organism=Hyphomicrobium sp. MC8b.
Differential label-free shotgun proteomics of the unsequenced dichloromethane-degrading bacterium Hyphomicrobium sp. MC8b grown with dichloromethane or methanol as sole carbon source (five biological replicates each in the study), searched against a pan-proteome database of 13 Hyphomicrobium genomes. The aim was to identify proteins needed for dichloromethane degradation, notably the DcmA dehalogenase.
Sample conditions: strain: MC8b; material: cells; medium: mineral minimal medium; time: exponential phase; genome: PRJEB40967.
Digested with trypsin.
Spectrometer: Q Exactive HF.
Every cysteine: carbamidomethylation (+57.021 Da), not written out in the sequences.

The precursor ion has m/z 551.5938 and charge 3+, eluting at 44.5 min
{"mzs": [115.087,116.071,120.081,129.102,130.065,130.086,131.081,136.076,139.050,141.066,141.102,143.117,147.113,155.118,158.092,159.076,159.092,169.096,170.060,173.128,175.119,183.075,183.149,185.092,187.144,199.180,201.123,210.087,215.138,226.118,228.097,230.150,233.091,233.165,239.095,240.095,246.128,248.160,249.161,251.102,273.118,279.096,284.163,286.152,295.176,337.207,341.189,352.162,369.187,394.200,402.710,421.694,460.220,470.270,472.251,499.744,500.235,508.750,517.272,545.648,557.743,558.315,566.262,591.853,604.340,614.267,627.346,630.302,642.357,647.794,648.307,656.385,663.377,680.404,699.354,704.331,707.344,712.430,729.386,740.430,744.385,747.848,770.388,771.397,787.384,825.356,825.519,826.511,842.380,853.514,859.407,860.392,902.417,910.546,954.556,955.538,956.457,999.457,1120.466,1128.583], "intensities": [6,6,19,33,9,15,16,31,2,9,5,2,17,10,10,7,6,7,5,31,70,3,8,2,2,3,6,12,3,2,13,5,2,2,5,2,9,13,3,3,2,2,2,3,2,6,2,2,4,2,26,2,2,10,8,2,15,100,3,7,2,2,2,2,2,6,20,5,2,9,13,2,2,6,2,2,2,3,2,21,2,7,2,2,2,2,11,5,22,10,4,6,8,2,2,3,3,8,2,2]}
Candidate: GTSIYDPDRMNLDR 99%
Elemental formula: C68H109N21O25S; Monoisotopic mass: 1651.7624 Da; Precursor mass error: -1.7 ppm; Matched intensity: 50%; Bond coverage: 10 of 13; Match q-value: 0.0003; From protein: Outer membrane protein assembly factor BamA (bamA, N0B5K9); Location: 223-236; Neutral mass: 1651.760 Da; Order not fixed by the main ion series: G1-T2, N11-D13
Fragment assignments: a2 = 131.081, imm. Y = 136.076, b2-H2O = 141.066, y1-NH3 = 158.092, b2 = 159.076, int(SI-CO) = 173.128, y1 = 175.119, int(SI) = 201.123, b3-H2O = 228.097, int(YD-CO) = 251.102, y2-NH3 = 273.118, int(YD) = 279.096, int(PDR) = 369.187, y6-NH3^2 = 394.200, y6^2 = 402.710, y7^2 = 460.220, y8-H2O^2 = 499.744, y8-NH3^2 = 500.235, y8^2 = 508.750, y4 = 517.272, y9-NH3^2 = 557.743, y9^2 = 566.262, int(PDRMN) = 614.267, y5-H2O = 630.302, y10^2 = 647.794, y5 = 648.307, y11^2 = 704.331, y12^2 = 747.848, y6-NH3 = 787.384, y7-NH3 = 902.417, y8-NH3 = 999.457